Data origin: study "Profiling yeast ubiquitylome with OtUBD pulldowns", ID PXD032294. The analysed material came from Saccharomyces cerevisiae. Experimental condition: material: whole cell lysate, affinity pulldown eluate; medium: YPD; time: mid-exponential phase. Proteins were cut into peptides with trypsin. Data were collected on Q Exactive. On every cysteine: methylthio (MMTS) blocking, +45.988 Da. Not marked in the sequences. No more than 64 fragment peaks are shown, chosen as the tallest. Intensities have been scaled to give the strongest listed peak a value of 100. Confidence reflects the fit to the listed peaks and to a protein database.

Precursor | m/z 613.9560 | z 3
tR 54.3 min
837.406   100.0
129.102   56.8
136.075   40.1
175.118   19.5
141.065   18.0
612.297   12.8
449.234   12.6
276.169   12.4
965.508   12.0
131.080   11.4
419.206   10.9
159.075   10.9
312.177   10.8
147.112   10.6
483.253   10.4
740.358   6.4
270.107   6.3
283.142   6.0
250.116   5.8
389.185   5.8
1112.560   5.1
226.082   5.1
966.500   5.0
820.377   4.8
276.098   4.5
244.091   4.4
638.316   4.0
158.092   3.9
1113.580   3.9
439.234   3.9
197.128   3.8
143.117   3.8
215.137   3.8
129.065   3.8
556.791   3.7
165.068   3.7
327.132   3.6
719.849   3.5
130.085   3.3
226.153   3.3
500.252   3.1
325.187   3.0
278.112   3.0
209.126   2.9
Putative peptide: GTENYYFKPQYHHR (0.99)
Monoisotopic mass: 1838.8489 Da
Precursor mass error: -1.5 ppm
Explained intensity: 74%
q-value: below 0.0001
Measured neutral mass: 1838.846 Da
Peak annotations: y(6) 837.406 | imm(Y) 136.075 | y(1) 175.118 | b(2)-H2O 141.065 | y(4) 612.297 | y(3) 449.234 | int. FK 276.169 | y(7) 965.508 | a(2) 131.080 | y(6) 2+ 419.206 | b(2) 159.075 | y(2) 312.177 | y(7) 2+ 483.253 | y(5) 740.358 | b(3)-H2O 270.107 | int. NY-CO 250.116 | y(8) 1112.560 | int. EN-H2O 226.082 | y(6)-NH3 820.377 | int. EN 244.091 | y(9) 2+ 638.316 | y(1)-NH3 158.092 | int. YFK 439.234 | y(8) 2+ 556.791 | int. YY 327.132 | y(10) 2+ 719.849 | int. KP 226.153 | int. NY 278.112